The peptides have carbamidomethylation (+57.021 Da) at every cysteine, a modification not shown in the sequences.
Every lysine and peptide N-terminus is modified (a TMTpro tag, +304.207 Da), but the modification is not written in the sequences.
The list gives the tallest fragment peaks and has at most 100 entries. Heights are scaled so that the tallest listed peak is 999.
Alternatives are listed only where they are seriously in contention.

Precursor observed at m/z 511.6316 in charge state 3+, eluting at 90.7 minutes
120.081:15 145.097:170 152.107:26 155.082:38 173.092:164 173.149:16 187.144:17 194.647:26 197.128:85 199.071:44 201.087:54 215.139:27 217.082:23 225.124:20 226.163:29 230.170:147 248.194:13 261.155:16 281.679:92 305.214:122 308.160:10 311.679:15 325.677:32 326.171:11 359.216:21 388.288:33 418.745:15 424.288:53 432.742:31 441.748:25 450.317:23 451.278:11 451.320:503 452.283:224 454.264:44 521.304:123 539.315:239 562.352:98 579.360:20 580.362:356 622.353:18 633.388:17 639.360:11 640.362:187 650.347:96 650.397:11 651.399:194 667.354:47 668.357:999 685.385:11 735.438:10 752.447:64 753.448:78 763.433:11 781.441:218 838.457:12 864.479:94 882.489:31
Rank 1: FSELTAEK (0.99)
Modifications: only the fixed ones
Share of listed intensity explained: 87%
Bond coverage: 7 of 7
Source protein: T-complex protein 1 subunit epsilon (CCT5, P48643)
Residues: 345-352
Protein's organism: Homo sapiens
Matched peaks: 451.32 is y1, 226.16 is y1 2+, 580.36 is y2, 651.40 is y3, 752.45 is y4, 452.28 is b1, 539.32 is b2, 668.36 is b3, 781.44 is b4, 882.49 is b5, 562.35 is y2-H2O, 281.68 is y2-H2O 2+, 633.39 is y3-H2O, 521.30 is b2-H2O, 650.35 is b3-H2O, 763.43 is b4-H2O, 864.48 is b5-H2O, 424.29 is a1, 640.36 is a3, 753.45 is a4, 145.10 is int. TA-CO, 155.08 is int. TA-H2O, 173.09 is int. TA, 187.14 is int. LT-CO, 197.13 is int. LT-H2O, 199.07 is int. SE-H2O, 201.09 is int. AE, 215.14 is int. LT, 217.08 is int. SE, 120.08 is immonium F, 305.21 is intact tag

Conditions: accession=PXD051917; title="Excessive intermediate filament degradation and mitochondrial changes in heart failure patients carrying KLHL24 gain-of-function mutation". The material is from Homo sapiens. The proteins were cleaved with trypsin. Instrument: Orbitrap Exploris 480, HCD.